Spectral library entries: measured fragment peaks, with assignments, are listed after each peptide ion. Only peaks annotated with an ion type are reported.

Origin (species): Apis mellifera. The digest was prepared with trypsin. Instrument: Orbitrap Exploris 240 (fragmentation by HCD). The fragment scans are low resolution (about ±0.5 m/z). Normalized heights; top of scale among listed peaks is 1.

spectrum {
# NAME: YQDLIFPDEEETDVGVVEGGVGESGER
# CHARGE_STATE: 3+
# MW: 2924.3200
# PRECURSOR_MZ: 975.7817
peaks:
[175.3,0.33] [y1+]
[181.2,0.15] [y3++]
[292.2,0.37] [b2+]
[361.3,0.18] [y3+]
[407.3,0.78] [b3+]
[448.3,0.45] [y4+]
[449.3,0.19] [y4+ isotope]
[492.3,0.21] [a4+]
[520.3,0.37] [b4+]
[577.4,0.16] [y5+]
[605.5,0.20] [a5+]
[617.4,0.14] [y6-NH3+]
[633.4,0.19] [b5+]
[634.4,0.73] [y6+]
[635.4,0.39] [y6+ isotope]
[733.5,0.14] [y7+]
[780.5,0.18] [b6+]
[790.5,0.34] [y8+]
[798.4,0.15] [b13++]
[847.5,1.00] [y9+]
[958.6,0.16] [y10-H2O+ or y19-H2O++]
[1075.6,0.60] [y11+]
[1231.7,0.39] [y13+]
}
Estimated probability: 99%

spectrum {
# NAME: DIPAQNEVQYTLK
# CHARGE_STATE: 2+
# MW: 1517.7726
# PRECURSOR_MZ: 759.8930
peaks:
[129.2,0.45] [y1-H2O+]
[136.2,0.51] [immonium Y]
[147.2,0.36] [y1+]
[201.2,1.00] [a2+]
[242.3,0.19] [y2-H2O+]
[243.2,0.23] [y2-NH3+]
[260.3,0.25] [y2+]
[361.2,0.21] [y3+]
[524.4,0.36] [y4+]
[652.3,0.21] [y5+]
[880.5,0.15] [y7+]
[994.6,0.21] [y8+]
}
Estimated probability: 99%

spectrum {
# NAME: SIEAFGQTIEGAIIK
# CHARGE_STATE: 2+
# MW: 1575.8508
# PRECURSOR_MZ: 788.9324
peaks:
[129.2,0.05] [y1-H2O+]
[130.2,0.06] [y1-NH3+]
[147.2,0.10] [y1+]
[173.2,1.00] [a2+]
[183.1,0.05] [b2-H2O+]
[201.2,0.46] [b2+]
[242.2,0.06] [y2-H2O+]
[260.3,0.10] [y2+]
[302.2,0.03] [a3+]
[312.2,0.03] [b3-H2O+]
[330.2,0.30] [b3+]
[373.3,0.10] [y3+]
[383.3,0.04] [b4-H2O+]
[401.3,0.13] [b4+]
[402.3,0.05] [b4+ isotope]
[444.3,0.05] [y4+]
[501.4,0.15] [y5+]
[630.5,0.10] [y6+]
[743.5,0.04] [y7+]
[844.6,0.07] [y8+]
[1029.7,0.07] [y10+]
}
Estimated probability: 99%

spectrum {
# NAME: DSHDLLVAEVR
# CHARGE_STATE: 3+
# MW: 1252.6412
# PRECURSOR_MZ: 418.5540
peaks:
[158.2,0.23] [y1-NH3+]
[175.2,0.67] [y1+]
[274.3,1.00] [y2+]
[322.2,0.20] [b3-H2O+]
[340.2,0.29] [b3+]
[385.3,0.15] [y3-H2O+]
[403.3,0.34] [y3+]
[455.2,0.92] [b4+]
[474.4,0.86] [y4+]
[540.3,0.19] [b10++]
[568.3,0.47] [b5+]
[573.4,0.28] [y5+]
}
Estimated probability: 99%